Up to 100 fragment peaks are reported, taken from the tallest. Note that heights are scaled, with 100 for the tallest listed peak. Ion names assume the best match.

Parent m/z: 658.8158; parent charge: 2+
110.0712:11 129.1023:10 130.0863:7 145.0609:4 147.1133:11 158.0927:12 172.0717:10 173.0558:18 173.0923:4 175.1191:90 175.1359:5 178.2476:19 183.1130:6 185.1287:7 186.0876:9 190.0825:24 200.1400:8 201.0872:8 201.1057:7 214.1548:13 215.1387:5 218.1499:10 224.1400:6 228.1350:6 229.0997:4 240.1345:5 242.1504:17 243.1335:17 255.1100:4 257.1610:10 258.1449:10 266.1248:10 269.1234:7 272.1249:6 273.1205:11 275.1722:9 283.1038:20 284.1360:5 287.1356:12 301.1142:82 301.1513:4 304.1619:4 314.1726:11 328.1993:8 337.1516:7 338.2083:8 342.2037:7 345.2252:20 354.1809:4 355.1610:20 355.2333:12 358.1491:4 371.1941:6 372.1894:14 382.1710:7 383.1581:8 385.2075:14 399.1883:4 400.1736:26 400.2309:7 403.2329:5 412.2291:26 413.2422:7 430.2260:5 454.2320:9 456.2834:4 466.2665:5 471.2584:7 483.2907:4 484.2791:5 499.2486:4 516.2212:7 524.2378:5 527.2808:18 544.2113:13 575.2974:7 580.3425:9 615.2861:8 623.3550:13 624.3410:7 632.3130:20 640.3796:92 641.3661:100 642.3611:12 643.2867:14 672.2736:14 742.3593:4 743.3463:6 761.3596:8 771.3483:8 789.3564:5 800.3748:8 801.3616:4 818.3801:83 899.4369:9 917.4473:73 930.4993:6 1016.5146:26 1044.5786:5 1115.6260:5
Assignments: y1 (147.1133) | y2 (275.1722) | y3 (412.2291) | y4 (575.2974) | y5 (632.3130) | y6 (761.3596) | y7 (818.3801) | y8 (917.4473) | y9 (1016.5146) | b2 (173.0558) | b3 (301.1142) | b5 (499.2486) | y1-18 (129.1023) | y1-17 (130.0863) | y2-18 (257.1610) | y2-17 (258.1449) | y5-17 (615.2861) | y6-18 (743.3463) | y7-18 (800.3748) | y7-17 (801.3616) | y8-18 (899.4369) | b3-18 (283.1038) | b4-18 (382.1710) | b4-17 (383.1581) | a2 (145.0609) | a3 (273.1205) | a5 (471.2584) | internal GYH (358.1491) | internal VVGE (385.2075) | immonium H (110.0712)
Potential peptides:
- DGQVVGEGYHQK | 99%
Modified residues: none
Calculated mass: 1315.6157 Da
Mass error: +1.0 ppm
Matched intensity: 37%
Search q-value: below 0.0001
Protein match: Riboflavin biosynthesis protein RibD (Moth_0915, Q2RK07)
Location: 36-47
Organism: Moorella thermoacetica
Measured neutral mass: 1315.617 Da

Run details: The sample derives from Moorella thermoacetica ATCC 39073. Conditions of this sample: strain: ATCC 39073. Digested with trypsin. Precursors were fragmented using HCD; instrument: Orbitrap Fusion Lumos.